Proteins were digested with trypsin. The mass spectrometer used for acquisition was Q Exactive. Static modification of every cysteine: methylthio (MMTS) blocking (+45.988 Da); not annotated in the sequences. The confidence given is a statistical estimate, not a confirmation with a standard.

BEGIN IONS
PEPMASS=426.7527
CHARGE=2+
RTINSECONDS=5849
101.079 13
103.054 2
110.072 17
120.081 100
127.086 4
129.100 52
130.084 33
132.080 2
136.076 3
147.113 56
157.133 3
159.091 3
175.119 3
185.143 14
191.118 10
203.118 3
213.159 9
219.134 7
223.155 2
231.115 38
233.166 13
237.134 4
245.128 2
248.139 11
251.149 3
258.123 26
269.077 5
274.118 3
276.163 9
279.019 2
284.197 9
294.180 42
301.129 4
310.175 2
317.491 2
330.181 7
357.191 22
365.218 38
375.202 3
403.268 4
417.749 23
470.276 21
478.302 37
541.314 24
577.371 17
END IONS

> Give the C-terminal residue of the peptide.
Lysine (K).

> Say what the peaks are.
y1 at 147.113, y2 at 294.180, y3 at 365.218, y4 at 478.302, y5 at 577.371, b3 at 375.202, y1-NH3 at 130.084, b2-H2O at 258.123, b3-H2O at 357.191, b4-H2O at 470.276, b5-H2O at 541.314, a2 at 248.139, prec-H2O++ at 417.749, VL internal at 213.159, VLA internal at 284.197, immonium F at 120.081

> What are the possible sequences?
QFVLAFK (firm, 98%)